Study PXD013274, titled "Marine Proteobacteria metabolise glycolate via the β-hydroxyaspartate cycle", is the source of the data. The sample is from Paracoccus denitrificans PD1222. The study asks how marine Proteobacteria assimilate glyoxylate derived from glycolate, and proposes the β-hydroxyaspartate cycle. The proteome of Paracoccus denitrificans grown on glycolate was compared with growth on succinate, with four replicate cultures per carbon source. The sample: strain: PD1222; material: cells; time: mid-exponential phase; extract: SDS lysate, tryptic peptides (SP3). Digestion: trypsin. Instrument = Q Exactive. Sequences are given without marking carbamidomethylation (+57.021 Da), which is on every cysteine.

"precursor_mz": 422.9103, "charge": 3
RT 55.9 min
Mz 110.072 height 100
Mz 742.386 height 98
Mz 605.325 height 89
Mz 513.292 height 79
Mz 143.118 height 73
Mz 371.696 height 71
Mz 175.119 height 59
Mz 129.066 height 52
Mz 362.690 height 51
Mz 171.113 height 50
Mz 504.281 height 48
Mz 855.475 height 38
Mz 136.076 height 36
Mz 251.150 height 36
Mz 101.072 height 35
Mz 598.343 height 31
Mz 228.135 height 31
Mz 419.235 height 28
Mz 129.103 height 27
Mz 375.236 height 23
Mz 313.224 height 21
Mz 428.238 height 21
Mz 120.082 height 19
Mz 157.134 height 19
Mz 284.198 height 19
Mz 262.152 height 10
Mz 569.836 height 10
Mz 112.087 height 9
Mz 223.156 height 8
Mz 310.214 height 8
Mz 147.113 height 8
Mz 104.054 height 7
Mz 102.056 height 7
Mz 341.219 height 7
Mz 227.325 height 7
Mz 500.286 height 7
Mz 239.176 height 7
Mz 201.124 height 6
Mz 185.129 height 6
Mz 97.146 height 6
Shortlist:
* AGLGLLHTEISR [99%]
Modifications: none
Elemental formula: C55H95N17O17
Calculated monoisotopic mass: 1265.7092 Da
Matched intensity: 86%
From protein: TonB-dependent siderophore receptor (Pden_3007, A1B6E6)
Assigned peaks:
175.119: y1+
262.152: y2+
375.236: y3+
504.281: y4+
605.325: y5+
742.386: y6+
371.696: y6++
855.475: y7+
428.238: y7++
513.292: y9++
569.836: y10++
598.343: y11++
129.066: b2+
362.690: y6-H2O++
419.235: y7-H2O++
101.072: a2+
143.118: int GL-CO
171.113: int GL
201.124: int IS
223.156: int LH-CO
228.135: int GLG
251.150: int LH
284.198: int LGL
341.219: int GLGL
102.056: imm. E
110.072: imm. H
112.087: imm. R-NH3